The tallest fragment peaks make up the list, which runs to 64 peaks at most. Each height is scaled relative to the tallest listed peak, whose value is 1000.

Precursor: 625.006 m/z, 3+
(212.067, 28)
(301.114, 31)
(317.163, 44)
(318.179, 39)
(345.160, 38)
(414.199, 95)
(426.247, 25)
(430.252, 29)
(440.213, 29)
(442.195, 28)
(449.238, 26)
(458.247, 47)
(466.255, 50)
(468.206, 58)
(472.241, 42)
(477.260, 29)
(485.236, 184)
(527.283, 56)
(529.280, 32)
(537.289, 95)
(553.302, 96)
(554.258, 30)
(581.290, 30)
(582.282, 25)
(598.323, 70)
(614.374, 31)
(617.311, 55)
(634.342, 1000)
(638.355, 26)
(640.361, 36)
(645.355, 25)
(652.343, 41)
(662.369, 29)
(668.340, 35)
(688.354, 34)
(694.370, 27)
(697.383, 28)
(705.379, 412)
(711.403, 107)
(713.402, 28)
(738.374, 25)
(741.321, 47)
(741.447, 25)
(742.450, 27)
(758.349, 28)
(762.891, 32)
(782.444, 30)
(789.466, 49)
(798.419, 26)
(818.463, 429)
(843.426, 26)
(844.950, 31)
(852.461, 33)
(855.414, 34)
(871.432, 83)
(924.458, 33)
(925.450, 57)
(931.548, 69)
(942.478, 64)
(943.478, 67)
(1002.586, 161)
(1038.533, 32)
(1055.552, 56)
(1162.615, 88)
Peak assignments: 301.114 = internal DNA | 345.160 = internal IC[Carbamidomethyl]A | 414.199 = b4 | 458.247 = internal ALIC[Carbamidomethyl] | 466.255 = y4 | 468.206 = b5-NH3 | 485.236 = b5 | 537.289 = y5 | 581.290 = b6-NH3 | 598.323 = b6 | 617.311 = y6-NH3 | 634.342 = y6 | 638.355 = y12++ | 688.354 = y7-NH3 | 694.370 = b7-NH3 | 705.379 = y7 | 711.403 = b7 | 818.463 = y8 | 844.950 = y16++ | 871.432 = b8 | 924.458 = b9-H2O | 925.450 = b9-NH3 | 931.548 = y9 | 942.478 = b9 | 943.478 = b9 isotope | 1002.586 = y10 | 1038.533 = b10-NH3 | 1055.552 = b10 | 1162.615 = y11
Best match: ALDNALIC[Carbamidomethyl]AILAPAGPHR
Match probability: 99%
Chemical formula: C82H137N25O23S | Theoretical neutral mass: 1872.0040 Da | Share of listed intensity explained: 75% | Cleavages seen: 12 of 17 | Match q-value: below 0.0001

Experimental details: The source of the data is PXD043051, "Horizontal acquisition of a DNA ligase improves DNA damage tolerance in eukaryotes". Sample from Adineta vaga. The sample: material: whole animal soluble protein extract. Enzyme used for proteolysis: trypsin. The mass spectrometer was timsTOF Pro.